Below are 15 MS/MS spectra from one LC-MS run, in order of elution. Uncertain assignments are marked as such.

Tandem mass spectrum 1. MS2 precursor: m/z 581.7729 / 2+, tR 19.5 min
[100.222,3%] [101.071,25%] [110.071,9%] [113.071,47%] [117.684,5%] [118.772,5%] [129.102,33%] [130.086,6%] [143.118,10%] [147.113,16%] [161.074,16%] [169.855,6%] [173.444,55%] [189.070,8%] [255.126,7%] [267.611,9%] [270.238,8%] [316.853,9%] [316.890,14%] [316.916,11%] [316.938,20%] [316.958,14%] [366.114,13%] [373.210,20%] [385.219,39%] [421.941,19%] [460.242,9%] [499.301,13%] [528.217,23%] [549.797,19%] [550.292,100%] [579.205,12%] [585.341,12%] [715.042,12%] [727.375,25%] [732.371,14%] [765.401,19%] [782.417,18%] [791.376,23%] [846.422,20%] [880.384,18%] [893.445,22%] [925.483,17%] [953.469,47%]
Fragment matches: y1 +K (147.113); y3 +HT (385.219); y5 +SI (585.341); y6 +M(+15.99) (732.371); y7 +N (846.422); b2 +GM (189.070); y1-18 (129.102); y1-17 (130.086); y7-64 (782.417); a2 (161.074); immonium Q (101.071); immonium H (110.071)
Candidate peptides:
* GMQNM(+15.99)SIHTK - 0.98
Precursor mass error: +3.6 ppm
Share of listed intensity explained: 25%
Cleavages seen: 6 of 9
Protein: Keratin, type II cytoskeletal 8 (KRT8, P05787)

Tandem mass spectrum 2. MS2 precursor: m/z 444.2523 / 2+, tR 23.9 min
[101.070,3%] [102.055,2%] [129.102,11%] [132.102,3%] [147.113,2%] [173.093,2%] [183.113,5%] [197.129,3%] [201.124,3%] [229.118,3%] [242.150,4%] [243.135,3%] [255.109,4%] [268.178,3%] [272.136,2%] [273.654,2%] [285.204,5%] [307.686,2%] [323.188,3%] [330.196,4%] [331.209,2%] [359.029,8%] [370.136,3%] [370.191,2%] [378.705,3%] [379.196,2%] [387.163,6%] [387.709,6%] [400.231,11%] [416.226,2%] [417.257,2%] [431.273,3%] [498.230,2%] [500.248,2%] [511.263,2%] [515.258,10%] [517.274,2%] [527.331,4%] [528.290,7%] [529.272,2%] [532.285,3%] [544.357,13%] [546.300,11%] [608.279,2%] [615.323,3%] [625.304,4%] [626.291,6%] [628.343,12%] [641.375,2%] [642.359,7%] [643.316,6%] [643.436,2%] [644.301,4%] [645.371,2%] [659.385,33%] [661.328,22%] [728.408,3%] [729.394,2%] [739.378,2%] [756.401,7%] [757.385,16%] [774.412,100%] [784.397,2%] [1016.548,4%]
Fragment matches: y1 +L (132.102); y4 +RKQ (544.357); y5 +D (659.385); y5^2+ (330.196); y6 +D (774.412); y6^2+ (387.709); b2 +ID (229.118); b4 +DR (500.248); b5 +K (628.343); b6 +Q (756.401); b6^2+ (378.705); y2-18 (242.150); y2-17 (243.135); y4-17 (527.331); y5-18 (641.375); y5-17 (642.359); y6-17 (757.385); y6-17^2+ (379.196); b6-17 (739.378); b6-17^2+ (370.191); a2 (201.124); a6 (728.408); int(DR) (272.136); int(RK) (285.204); int(DDR) (387.163); int(DRK) (400.231); int(DDRK) (515.258); int(DRKQ) (528.290); immonium Q (101.070)
Candidate peptides:
* IDDRKQL - 0.90
Precursor mass error: +3.2 ppm
Share of listed intensity explained: 67%
Cleavages seen: 6 of 6

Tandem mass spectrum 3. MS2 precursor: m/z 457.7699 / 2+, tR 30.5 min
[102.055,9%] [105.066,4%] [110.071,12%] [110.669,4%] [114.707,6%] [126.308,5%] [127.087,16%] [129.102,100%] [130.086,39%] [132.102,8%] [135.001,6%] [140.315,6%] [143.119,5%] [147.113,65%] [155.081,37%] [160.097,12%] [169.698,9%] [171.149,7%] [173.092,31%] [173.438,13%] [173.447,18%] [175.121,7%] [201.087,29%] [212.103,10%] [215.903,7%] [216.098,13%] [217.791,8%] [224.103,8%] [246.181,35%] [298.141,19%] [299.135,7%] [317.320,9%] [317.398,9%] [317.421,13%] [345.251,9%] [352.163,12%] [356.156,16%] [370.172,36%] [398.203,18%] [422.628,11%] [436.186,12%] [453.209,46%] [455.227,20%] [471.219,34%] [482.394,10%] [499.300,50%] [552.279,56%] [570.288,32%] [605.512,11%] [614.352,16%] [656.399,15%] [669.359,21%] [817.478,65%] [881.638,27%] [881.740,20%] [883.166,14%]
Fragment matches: y1 +K (147.113); y2 +V (246.181); y3 +V (345.251); y8 (817.478); b2 +PG (155.081); b4 +SQ (370.172); b5 +T (471.219); b6 +V (570.288); b7 +V (669.359); y1-18 (129.102); y1-17 (130.086); y6-17 (656.399); b3-18 (224.103); b4-18 (352.163); b5-18 (453.209); b6-18 (552.279); a2 (127.087); int(SQ) (216.098)
Candidate peptides:
* PGSQTVVVK - 0.99
Precursor mass error: +2.1 ppm
Share of listed intensity explained: 56%
Cleavages seen: 7 of 8
Protein: Podocalyxin (PODXL, O00592)

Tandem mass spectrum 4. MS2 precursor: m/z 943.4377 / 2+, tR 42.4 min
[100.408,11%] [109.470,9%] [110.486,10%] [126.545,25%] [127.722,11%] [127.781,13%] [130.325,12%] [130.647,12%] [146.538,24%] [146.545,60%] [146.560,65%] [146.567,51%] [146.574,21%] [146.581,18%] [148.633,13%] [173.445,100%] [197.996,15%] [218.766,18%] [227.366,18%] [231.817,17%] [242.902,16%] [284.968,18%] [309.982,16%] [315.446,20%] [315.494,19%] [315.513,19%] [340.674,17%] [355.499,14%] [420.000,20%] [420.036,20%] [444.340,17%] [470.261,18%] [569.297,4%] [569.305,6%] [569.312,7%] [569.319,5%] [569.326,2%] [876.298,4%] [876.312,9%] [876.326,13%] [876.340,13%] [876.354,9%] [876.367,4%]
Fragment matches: none
Candidate peptides: unknown

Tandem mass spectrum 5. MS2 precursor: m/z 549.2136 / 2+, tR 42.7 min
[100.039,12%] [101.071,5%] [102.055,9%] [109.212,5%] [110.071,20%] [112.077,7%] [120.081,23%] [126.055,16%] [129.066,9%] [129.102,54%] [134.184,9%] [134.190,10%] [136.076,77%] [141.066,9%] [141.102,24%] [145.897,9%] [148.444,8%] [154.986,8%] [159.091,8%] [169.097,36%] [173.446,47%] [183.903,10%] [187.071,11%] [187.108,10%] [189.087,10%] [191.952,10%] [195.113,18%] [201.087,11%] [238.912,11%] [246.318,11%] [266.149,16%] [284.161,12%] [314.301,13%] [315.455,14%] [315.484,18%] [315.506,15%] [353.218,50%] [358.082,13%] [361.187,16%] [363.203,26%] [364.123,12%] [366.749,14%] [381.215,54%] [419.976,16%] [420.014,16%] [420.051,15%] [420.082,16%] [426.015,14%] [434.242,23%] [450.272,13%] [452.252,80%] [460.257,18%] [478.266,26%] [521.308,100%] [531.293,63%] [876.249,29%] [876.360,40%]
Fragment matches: none
Candidate peptides: none found

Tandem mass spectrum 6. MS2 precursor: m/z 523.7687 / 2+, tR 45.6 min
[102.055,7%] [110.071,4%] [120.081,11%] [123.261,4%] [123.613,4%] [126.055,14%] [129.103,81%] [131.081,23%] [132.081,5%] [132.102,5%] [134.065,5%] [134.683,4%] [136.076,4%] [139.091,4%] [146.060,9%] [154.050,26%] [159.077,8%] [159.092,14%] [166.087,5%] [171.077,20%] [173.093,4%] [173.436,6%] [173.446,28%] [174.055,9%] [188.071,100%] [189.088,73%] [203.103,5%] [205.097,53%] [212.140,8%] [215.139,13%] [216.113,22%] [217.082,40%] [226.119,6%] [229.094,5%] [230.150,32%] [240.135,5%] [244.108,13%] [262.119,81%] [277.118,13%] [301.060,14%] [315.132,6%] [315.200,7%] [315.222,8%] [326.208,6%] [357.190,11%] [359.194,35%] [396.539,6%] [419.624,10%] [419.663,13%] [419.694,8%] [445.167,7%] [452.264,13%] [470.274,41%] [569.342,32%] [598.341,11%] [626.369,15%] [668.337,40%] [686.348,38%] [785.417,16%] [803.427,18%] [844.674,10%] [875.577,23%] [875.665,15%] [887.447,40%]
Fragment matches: y1 +W (205.097); y2 +G (262.119); b2 +SE (217.082); b4 +NN (445.167); b6 +KL (686.348); b7 +V (785.417); y2-18 (244.108); b6-18 (668.337); a2 (189.088); int(NNK) (357.190); int(NNKL) (470.274); immonium E (102.055); immonium W (159.092)
Candidate peptides:
* SENNKLVGW - 0.90
Precursor mass error: +3.4 ppm
Share of listed intensity explained: 36%
Cleavages seen: 5 of 8
Protein: Neurotrophin-3 (NTF3, P20783)

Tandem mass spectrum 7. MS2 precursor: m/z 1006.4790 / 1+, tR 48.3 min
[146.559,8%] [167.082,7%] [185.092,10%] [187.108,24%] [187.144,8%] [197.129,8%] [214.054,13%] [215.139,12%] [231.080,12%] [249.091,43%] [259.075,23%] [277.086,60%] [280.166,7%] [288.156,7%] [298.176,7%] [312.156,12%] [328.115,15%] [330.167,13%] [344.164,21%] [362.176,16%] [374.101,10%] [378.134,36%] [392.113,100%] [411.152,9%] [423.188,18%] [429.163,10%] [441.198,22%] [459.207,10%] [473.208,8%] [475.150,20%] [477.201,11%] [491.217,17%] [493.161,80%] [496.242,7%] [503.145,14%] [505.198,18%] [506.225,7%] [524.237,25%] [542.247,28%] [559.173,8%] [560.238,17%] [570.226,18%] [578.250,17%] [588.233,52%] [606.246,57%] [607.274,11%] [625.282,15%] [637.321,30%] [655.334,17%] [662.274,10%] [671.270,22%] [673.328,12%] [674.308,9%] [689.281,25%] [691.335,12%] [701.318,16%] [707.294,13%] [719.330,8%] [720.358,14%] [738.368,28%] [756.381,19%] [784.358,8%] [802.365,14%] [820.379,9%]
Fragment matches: y2 +PA (187.108); y3 +T (288.156); b2 +LT (215.139); b3 +M(+15.99) (362.176); b4 +E (491.217); b5 +D (606.246); b6 +L (719.330); b7 +T (820.379); b3-64 (298.176); b4-18 (473.208); b5-64 (542.247); b5-18 (588.233); b6-64 (655.334); b6-18 (701.318); b7-64 (756.381); b7-18 (802.365); a2 (187.144); a5 (578.250); a6 (691.335)
Candidate peptides:
* LTM(+15.99)EDLTPA - 0.98
Precursor mass error: +2.8 ppm
Share of listed intensity explained: 28%
Cleavages seen: 6 of 8
Protein: Transcription initiation factor TFIID subunit 10 (TAF10, Q12962)

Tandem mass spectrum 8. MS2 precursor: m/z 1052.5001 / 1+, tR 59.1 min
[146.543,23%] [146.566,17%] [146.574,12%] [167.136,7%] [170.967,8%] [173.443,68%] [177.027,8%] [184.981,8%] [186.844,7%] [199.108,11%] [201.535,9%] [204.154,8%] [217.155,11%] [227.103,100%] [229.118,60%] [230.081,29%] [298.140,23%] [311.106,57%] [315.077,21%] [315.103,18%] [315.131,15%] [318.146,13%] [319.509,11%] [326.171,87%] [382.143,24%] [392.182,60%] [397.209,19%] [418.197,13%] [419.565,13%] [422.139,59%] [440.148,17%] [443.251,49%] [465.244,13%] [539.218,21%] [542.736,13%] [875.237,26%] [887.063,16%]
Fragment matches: y2 +VV (217.155); y4 +PE (443.251); b2 +VE (229.118); b3 +Y (392.182); b4 +M(+15.99) (539.218); int(APE) (298.140); int(PEV) (326.171); int(YM(+15.99)A) (382.143); int(APEV) (397.209); int(EYM(+15.99)-18) (422.139); int(EYM(+15.99)) (440.148)
Candidate peptides:
* VEYM(+15.99)APEVV - 0.90
Precursor mass error: +3.1 ppm
Share of listed intensity explained: 44%
Cleavages seen: 5 of 8

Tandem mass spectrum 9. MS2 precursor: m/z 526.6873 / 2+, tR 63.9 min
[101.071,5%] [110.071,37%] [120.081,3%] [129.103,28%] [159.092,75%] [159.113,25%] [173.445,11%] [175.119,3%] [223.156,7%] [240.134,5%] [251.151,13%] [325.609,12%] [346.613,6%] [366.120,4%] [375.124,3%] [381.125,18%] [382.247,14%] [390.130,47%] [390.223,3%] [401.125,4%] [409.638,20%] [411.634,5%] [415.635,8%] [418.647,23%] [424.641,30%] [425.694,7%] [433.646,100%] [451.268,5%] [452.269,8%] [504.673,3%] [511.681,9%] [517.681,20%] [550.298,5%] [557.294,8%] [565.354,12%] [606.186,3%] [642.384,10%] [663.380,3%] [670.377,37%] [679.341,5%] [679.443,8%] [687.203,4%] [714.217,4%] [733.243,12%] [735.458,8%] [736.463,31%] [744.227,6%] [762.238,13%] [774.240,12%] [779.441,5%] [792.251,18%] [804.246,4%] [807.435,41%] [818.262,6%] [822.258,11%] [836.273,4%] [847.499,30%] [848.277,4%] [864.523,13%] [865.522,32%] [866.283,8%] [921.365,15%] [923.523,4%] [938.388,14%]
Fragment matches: none
Candidate peptides: unassigned

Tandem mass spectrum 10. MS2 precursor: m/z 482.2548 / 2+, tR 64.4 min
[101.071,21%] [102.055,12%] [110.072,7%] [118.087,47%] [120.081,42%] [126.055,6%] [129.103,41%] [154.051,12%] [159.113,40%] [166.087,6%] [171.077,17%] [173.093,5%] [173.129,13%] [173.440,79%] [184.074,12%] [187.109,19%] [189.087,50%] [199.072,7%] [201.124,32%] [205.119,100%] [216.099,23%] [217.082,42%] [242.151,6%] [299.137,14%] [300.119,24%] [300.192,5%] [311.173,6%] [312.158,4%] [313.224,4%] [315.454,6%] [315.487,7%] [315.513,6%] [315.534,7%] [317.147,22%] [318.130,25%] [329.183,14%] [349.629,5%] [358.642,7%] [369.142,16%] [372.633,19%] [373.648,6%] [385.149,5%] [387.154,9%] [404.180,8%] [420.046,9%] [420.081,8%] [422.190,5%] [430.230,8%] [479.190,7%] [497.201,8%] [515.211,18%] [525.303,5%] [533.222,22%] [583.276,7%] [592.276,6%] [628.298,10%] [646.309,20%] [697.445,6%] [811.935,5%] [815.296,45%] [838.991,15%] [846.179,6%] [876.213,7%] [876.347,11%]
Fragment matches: y1 +V (118.087); y2 +S (205.119); b2 +SE (217.082); b3 +T (318.130); b5 +SQ (533.222); b6 +L (646.309); y2-18 (187.109); y3-18 (300.192); b2-18 (199.072); b3-18 (300.119); b4-18 (387.154); b5-18 (515.211); b6-18 (628.298); a2 (189.087); int(TSQ-18) (299.137); int(SQL-18) (311.173); int(TSQ) (317.147); int(SQL) (329.183); int(TSQL) (430.230); immonium Q (101.071); immonium E (102.055)
Candidate peptides:
* SETSQLLSV - 0.95
Precursor mass error: +3.1 ppm
Share of listed intensity explained: 46%
Cleavages seen: 6 of 8
Protein: FAST kinase domain-containing protein 5, mitochondrial (FASTKD5, Q7L8L6)

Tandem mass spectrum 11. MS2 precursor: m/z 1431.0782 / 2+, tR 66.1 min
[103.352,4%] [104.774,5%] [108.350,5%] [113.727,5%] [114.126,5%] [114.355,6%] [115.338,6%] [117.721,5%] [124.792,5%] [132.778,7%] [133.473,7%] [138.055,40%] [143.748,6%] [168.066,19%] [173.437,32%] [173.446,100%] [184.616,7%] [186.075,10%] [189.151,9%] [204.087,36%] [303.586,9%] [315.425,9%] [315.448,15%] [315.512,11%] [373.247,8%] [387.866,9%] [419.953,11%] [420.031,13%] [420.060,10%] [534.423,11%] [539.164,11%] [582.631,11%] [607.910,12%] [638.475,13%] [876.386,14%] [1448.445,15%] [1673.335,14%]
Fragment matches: none
Candidate peptides: unassigned

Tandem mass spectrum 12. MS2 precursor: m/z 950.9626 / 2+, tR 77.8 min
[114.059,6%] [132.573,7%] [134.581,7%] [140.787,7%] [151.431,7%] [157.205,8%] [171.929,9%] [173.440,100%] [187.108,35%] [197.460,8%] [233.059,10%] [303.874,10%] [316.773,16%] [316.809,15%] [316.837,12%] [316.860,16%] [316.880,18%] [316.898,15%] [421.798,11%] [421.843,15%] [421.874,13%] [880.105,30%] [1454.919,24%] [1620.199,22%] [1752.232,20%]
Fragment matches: none
Candidate peptides: unknown

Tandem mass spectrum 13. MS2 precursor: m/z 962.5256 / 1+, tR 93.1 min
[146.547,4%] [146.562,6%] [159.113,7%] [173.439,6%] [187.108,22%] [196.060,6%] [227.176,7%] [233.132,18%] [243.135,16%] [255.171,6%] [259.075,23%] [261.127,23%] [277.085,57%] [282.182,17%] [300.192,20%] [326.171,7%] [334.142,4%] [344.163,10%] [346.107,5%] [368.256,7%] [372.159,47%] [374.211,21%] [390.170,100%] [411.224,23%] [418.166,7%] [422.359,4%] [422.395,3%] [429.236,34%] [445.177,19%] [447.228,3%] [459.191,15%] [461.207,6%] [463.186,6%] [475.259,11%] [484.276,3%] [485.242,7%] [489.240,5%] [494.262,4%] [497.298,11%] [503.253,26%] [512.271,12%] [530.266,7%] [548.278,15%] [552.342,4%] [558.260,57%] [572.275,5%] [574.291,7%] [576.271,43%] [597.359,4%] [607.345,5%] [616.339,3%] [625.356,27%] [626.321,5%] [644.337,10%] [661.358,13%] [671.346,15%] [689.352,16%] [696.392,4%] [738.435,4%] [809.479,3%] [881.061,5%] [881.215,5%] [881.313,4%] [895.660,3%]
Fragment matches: b2 +SV (187.108); b3 +I (300.192); b4 +E (429.236); b5 +M(+15.99) (576.271); b6 +I (689.352); b4-18 (411.224); b5-64 (512.271); b5-18 (558.260); b6-64 (625.356); b6-18 (671.346); b8-64 (809.479); a2 (159.113); a5 (548.278); a6 (661.358); int(IEM(+15.99)-18) (372.159); int(M(+15.99)IL) (374.211); int(IEM(+15.99)) (390.170); int(VIEM(+15.99)) (489.240); int(IEM(+15.99)I) (503.253)
Candidate peptides:
* SVIEM(+15.99)ILAA - 0.90
Precursor mass error: +3.0 ppm
Share of listed intensity explained: 56%
Cleavages seen: 5 of 8
Protein: Proteolipid protein 2 (PLP2, Q04941)

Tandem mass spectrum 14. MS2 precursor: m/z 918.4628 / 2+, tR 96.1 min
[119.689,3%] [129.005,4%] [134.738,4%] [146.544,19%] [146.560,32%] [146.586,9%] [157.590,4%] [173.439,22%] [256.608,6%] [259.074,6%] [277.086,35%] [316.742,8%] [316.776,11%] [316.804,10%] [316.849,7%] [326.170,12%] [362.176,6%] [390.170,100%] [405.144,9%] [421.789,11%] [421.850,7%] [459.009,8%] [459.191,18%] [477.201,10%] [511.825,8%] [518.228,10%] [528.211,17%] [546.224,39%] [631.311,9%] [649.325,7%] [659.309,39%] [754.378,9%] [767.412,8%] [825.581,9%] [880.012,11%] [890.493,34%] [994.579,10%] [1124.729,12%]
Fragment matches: none
Candidate peptides: none found

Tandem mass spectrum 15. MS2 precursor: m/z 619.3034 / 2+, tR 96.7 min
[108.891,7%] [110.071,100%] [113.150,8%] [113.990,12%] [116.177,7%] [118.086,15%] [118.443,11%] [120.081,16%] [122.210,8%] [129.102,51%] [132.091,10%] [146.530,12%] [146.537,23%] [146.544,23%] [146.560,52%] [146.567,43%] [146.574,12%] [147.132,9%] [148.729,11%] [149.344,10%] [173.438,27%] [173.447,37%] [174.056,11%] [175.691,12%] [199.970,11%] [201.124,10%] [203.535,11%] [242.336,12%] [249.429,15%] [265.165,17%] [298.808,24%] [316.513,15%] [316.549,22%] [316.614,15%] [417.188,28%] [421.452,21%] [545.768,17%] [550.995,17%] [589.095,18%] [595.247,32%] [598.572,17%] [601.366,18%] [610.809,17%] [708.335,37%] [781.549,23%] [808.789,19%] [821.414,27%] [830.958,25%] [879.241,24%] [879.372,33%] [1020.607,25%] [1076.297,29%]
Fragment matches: none
Candidate peptides: not identified

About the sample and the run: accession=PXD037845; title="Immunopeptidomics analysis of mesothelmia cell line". Sample organism: Homo sapiens. The workflow contained no protease digestion step. Instrument used: Orbitrap Fusion.